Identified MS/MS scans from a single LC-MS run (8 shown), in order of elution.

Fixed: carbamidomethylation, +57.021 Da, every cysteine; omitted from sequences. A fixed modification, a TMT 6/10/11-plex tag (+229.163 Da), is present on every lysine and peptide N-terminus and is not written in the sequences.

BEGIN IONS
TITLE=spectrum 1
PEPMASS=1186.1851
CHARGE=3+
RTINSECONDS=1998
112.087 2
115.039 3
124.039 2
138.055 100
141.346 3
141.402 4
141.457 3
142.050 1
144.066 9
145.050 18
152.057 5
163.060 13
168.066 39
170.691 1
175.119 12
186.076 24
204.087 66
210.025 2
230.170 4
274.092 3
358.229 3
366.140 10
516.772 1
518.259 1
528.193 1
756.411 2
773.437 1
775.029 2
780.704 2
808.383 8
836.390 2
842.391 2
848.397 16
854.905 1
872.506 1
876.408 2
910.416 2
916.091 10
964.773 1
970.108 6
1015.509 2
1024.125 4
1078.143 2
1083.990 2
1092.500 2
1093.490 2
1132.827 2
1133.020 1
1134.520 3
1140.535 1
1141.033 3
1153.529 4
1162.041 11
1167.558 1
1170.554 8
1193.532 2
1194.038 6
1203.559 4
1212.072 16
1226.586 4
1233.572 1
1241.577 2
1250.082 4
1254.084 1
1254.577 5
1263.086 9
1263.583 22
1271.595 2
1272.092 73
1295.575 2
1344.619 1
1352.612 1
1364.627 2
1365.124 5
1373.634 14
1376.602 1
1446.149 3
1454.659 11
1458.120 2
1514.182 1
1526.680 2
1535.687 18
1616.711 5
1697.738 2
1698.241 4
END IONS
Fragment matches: y1 (175.119) | y7 (773.437) | y8 (872.506) | y9 2+ (516.772) | y15 2+ (854.905) | b1 (358.229) | b2 (518.259) | y7-NH3 (756.411) | y9-NH3 (1015.509) | HexNAc fragment oxonium (138.055) | HexNAc fragment oxonium (144.066) | HexNAc-2H2O oxonium (168.066) | HexNAc-H2O oxonium (186.076) | HexNAc oxonium (204.087) | HexHexNAc oxonium (366.140) | Hex2HexNAc oxonium (528.193) | Y0 3+ (780.704) | Y1 3+ (848.397) | Y2 3+ (916.091) | Y3 3+ (970.108) | Y4 3+ (1024.125) | Y5 3+ (1078.143) | Y0 2+ (1170.554) | Y1 2+ (1272.092) | Y2 2+ (1373.634) | Y3 2+ (1454.659) | Y4 2+ (1535.687) | Y5 2+ (1616.711) | imm. R-NH3 (112.087) | cleaved tag (230.170)
Best candidate: QCN(HexNAc2Hex5)GTATCWCVNTAGVRR (prob. 90%)
Elemental formula: C137[13C]4H231N34[15N]O65S3
Calculated monoisotopic mass: 3555.5113 Da
Bond coverage: 7 of 17
Protein: Epithelial cell adhesion molecule (Epcam, Q99JW5)
Location: 109-126

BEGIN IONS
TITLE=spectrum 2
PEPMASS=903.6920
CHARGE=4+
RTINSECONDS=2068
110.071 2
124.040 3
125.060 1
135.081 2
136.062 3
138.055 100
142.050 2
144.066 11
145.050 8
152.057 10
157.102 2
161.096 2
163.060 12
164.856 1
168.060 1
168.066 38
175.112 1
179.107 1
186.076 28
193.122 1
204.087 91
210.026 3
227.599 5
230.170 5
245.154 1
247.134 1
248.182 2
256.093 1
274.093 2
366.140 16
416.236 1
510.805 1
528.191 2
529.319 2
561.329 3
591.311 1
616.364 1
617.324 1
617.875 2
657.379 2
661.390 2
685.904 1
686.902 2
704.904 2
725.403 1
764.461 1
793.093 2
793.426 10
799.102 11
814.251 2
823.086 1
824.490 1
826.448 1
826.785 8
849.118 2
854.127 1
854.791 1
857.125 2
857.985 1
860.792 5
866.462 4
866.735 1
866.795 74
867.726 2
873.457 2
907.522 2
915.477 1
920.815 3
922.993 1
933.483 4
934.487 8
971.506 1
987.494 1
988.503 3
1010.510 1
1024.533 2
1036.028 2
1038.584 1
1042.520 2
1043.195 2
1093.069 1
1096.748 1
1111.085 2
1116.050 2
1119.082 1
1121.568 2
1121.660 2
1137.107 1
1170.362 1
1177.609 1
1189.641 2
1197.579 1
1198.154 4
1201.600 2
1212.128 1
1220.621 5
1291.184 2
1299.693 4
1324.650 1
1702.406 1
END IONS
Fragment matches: y4 3+ (245.154) | y6 (907.522) | y7 2+ (510.805) | y8 (1121.660) | y8 2+ (561.329) | y9 2+ (617.875) | y10 2+ (661.390) | y11 2+ (704.904) | y13 2+ (826.448) | b2 (416.236) | b3 (529.319) | b4 (657.379) | b6 (873.457) | b7 (987.494) | b17 2+ (1010.510) | HexNAc fragment oxonium (138.055) | HexNAc fragment oxonium (144.066) | HexNAc-2H2O oxonium (168.066) | HexNAc-H2O oxonium (186.076) | HexNAc oxonium (204.087) | HexHexNAc oxonium (366.140) | Hex2HexNAc oxonium (528.191) | Y0 3+ (799.102) | Y1 3+ (866.795) | Y2 3+ (934.487) | Y3 3+ (988.503) | Y4 3+ (1042.520) | Y0 2+ (1198.154) | Y1 2+ (1299.693) | cleaved tag (230.170)
Best candidate: GELQSENSSLTLSSSNRK plus an N-glycan near 1216 Da; its composition is open (prob. 90%)

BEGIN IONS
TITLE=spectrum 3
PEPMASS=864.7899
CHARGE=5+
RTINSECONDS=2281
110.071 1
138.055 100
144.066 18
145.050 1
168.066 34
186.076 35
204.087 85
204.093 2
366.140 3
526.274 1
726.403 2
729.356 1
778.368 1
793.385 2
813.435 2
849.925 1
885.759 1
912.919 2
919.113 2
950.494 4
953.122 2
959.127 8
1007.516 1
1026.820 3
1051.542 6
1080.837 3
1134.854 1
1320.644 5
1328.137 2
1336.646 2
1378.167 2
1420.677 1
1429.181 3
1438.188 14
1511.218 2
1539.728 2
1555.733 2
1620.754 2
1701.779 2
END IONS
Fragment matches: b4 (726.403) | b5 (813.435) | b6 (950.494) | b7 (1051.542) | b7 2+ (526.274) | b10 (1320.644) | b11 2+ (729.356) | b12 2+ (793.385) | b13 2+ (849.925) | HexNAc fragment oxonium (138.055) | HexNAc fragment oxonium (144.066) | HexNAc-2H2O oxonium (168.066) | HexNAc-H2O oxonium (186.076) | HexNAc oxonium (204.087) | HexHexNAc oxonium (366.140) | Y1 3+ (959.127) | Y2 3+ (1026.820) | Y3 3+ (1080.837) | Y4 3+ (1134.854) | Y0 2+ (1336.646) | Y1 2+ (1438.188) | Y1+Fuc 2+ (1511.218) | Y2 2+ (1539.728) | Y3 2+ (1620.754) | Y4 2+ (1701.779) | imm. H (110.071)
Best candidate: FTFTSHTPGDHQICLHSN(HexNAc5Hex3Fuc1)STR (prob. 90%)
Elemental formula: C176[13C]4H280N39[15N]O80S
Calculated monoisotopic mass: 4318.8897 Da
Bond coverage: 8 of 20
Protein: Transmembrane emp24 domain-containing protein 4 (Tmed4, Q8R1V4)
Location: 100-120

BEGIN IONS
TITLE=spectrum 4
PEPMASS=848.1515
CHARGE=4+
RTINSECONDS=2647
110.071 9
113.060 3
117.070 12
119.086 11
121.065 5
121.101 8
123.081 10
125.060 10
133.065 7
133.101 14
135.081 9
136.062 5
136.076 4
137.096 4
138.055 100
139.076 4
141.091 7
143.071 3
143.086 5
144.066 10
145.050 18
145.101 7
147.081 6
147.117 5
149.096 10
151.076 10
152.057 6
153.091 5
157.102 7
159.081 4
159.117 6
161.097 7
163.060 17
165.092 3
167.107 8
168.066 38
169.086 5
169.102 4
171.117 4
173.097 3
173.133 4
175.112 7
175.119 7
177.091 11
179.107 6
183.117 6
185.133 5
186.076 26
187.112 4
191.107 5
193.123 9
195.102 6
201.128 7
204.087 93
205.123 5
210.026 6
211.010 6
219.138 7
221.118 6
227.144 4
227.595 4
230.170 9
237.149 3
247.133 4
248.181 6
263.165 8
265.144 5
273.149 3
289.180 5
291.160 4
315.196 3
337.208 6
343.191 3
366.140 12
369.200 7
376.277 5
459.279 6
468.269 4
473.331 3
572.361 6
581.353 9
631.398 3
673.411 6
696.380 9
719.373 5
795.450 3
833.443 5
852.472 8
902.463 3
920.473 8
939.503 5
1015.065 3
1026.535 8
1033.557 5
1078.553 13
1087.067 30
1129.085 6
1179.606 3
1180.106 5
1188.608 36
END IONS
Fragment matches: y1 (175.119) | y3 (369.200) | y4 (468.269) | y5 (581.353) | y6 (696.380) | y7 (795.450) | y8 (852.472) | y9 (939.503) | y10 (1026.535) | b2 (459.279) | b3 (572.361) | b4 (673.411) | b5 (833.443) | b6 (920.473) | b7 (1033.557) | b6-H2O (902.463) | HexNAc fragment oxonium (138.055) | HexNAc fragment oxonium (144.066) | HexNAc-2H2O oxonium (168.066) | HexNAc-H2O oxonium (186.076) | HexNAc oxonium (204.087) | HexHexNAc oxonium (366.140) | Y0 2+ (1087.067) | Y1 2+ (1188.608) | imm. H (110.071) | cleaved tag (230.170)
Best candidate: TQLTCSLNSSGVDIVGHR plus an N-glycan near 1216 Da; its composition is open (prob. 90%)

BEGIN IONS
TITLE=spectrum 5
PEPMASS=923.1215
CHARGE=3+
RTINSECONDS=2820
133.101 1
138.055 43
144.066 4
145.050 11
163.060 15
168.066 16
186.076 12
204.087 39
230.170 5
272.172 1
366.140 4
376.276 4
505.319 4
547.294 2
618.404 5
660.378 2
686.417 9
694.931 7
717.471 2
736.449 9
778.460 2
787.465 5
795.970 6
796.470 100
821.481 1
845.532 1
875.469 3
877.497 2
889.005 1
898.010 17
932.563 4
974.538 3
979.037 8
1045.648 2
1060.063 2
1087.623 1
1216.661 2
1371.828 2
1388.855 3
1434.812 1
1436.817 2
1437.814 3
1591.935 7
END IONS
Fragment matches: y1 (376.276) | y2 (505.319) | y3 (618.404) | y4 (717.471) | y5 (845.532) | y6 (932.563) | y7 (1045.648) | HexNAc fragment oxonium (138.055) | HexNAc fragment oxonium (144.066) | HexNAc-2H2O oxonium (168.066) | HexNAc-H2O oxonium (186.076) | HexNAc oxonium (204.087) | HexHexNAc oxonium (366.140) | Y0 2+ (694.931) | Y1 2+ (796.470) | Y2 2+ (898.010) | Y3 2+ (979.037) | Y4 2+ (1060.063) | Y0 (1388.855) | Y1 (1591.935) | cleaved tag (230.170)
Best candidate: NISQVLEK carrying about 1378 Da of N-glycan of unsettled composition (prob. 90%)

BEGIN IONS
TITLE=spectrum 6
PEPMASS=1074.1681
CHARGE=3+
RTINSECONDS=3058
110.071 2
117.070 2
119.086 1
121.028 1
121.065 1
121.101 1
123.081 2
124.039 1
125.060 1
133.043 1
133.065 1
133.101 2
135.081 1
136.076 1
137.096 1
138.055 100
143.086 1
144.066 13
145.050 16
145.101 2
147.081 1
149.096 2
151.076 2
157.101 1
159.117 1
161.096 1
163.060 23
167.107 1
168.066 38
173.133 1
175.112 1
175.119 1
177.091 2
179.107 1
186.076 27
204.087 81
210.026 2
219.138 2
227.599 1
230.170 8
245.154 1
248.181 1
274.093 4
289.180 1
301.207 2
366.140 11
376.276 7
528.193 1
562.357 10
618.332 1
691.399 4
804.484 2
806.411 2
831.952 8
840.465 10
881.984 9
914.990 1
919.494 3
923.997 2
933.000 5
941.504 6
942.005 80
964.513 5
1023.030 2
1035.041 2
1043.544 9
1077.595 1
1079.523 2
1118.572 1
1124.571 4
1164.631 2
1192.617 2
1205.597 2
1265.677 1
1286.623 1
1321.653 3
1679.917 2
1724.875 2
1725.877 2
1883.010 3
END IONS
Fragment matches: y1 (376.276) | y2 (562.357) | y3 (691.399) | y4 (804.484) | y5 (964.513) | y6 (1077.595) | y7 (1164.631) | y8 (1265.677) | b1 (301.207) | b8 (1118.572) | HexNAc fragment oxonium (138.055) | HexNAc fragment oxonium (144.066) | HexNAc-2H2O oxonium (168.066) | HexNAc-H2O oxonium (186.076) | HexNAc oxonium (204.087) | HexHexNAc oxonium (366.140) | Hex2HexNAc oxonium (528.193) | Y0 2+ (840.465) | Y1 2+ (942.005) | Y2 2+ (1043.544) | Y3 2+ (1124.571) | Y4 2+ (1205.597) | Y0 (1679.917) | Y1 (1883.010) | imm. C(cam) (133.043) | cleaved tag (230.170)
Best candidate: ANTSICLEWK plus an N-glycan near 1541 Da; its composition is open (prob. 90%)

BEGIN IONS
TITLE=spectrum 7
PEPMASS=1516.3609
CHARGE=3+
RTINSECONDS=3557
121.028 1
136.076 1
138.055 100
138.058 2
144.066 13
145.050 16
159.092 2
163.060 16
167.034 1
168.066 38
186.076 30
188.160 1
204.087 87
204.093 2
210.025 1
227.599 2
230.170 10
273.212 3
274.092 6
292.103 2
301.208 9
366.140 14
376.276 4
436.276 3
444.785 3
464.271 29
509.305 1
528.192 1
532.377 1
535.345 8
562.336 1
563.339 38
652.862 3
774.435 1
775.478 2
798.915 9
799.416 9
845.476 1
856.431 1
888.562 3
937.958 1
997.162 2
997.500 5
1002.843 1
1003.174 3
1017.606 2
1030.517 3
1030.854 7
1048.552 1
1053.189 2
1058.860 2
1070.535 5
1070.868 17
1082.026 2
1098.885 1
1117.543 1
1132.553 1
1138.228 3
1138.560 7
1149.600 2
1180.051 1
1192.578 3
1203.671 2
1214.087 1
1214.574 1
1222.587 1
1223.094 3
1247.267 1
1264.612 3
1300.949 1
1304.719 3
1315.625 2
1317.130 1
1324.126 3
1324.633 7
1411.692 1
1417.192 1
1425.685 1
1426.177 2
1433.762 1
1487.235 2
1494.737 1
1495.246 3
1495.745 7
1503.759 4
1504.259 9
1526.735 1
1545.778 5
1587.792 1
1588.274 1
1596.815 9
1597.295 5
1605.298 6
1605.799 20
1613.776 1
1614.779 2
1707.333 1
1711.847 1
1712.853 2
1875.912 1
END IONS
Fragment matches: y1 (376.276) | y2 (532.377) | y4 (775.478) | y5 (888.562) | y5 2+ (444.785) | y6 (1017.606) | y6 2+ (509.305) | y8 (1203.671) | y9 (1304.719) | y9 2+ (652.862) | y10 (1433.762) | y11 (1596.815) | y11 2+ (798.915) | y12 (1711.847) | y12 2+ (856.431) | y13 2+ (937.958) | y18 2+ (1222.587) | b1 (301.208) | b2 (464.271) | b3 (563.339) | b5 (774.435) | b6 (845.476) | y18-NH3 2+ (1214.087) | a1 (273.212) | a2 (436.276) | a3 (535.345) | HexNAc fragment oxonium (138.055) | HexNAc fragment oxonium (144.066) | HexNAc-2H2O oxonium (168.066) | HexNAc-H2O oxonium (186.076) | HexNAc oxonium (204.087) | HexHexNAc oxonium (366.140) | Hex2HexNAc oxonium (528.192) | Y0 3+ (1002.843) | Y1 3+ (1070.535) | Y2 3+ (1138.228) | Y0 2+ (1503.759) | Y1 2+ (1605.298) | imm. Y (136.076) | imm. W (159.092) | cleaved tag (230.170) | y11 2+ iso1 (799.416) | Y0 3+ iso1 (1003.174) | Y1 3+ iso1 (1070.868) | Y2 3+ iso1 (1138.560) | y18 2+ iso1 (1223.094) | Y0 2+ iso1 (1504.259) | Y1 2+ iso1 (1605.799) | y12 iso1 (1712.853)
Best candidate: AYVPNATWYDYETGEELGWRK carrying about 1541 Da of N-glycan of unsettled composition (prob. 90%)

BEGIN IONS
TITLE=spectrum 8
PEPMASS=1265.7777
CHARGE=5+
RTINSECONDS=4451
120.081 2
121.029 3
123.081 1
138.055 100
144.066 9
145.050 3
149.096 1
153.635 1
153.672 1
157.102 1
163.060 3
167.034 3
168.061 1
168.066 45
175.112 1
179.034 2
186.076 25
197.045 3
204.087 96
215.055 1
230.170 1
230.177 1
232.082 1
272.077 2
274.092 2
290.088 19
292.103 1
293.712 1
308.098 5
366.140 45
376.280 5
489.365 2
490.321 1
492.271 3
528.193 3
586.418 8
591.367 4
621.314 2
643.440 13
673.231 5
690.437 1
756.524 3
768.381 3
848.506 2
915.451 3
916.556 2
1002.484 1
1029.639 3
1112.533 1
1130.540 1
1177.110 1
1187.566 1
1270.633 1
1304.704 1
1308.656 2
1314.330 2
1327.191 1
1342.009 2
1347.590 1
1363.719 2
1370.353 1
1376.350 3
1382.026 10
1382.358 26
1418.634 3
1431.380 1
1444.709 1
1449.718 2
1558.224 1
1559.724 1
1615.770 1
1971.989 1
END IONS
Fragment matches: y1 (376.280) | y2 (489.365) | y3 (586.418) | y3 2+ (293.712) | y4 (643.440) | y5 (756.524) | y6 (916.556) | y7 (1029.639) | y9 (1304.704) | b2 (492.271) | b3 (621.314) | b4 (768.381) | b5 (915.451) | b6 (1002.484) | b7 (1130.540) | b8 (1187.566) | b9 (1347.590) | b10 (1418.634) | b7-H2O (1112.533) | HexNAc fragment oxonium (138.055) | HexNAc fragment oxonium (144.066) | HexNAc-2H2O oxonium (168.066) | HexNAc-H2O oxonium (186.076) | HexNAc oxonium (204.087) | NeuAc-H2O oxonium (274.092) | NeuAc oxonium (292.103) | HexHexNAc oxonium (366.140) | Hex2HexNAc oxonium (528.193) | Y0 3+ (1314.330) | Y1 3+ (1382.026) | Y2 3+ (1449.718) | imm. F (120.081) | cleaved tag (230.170) | Y1 3+ iso1 (1382.358)
Best candidate: FDEFFSQGCAPGYEKNSTLCDLCIGPLK with an N-glycan of about 2384 Da, composition not settled (prob. 90%)

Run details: In terms of species, the sample is from Mus musculus. The protease here was trypsin. Fragment spectra were generated by HCD and measured on Orbitrap Exploris 240.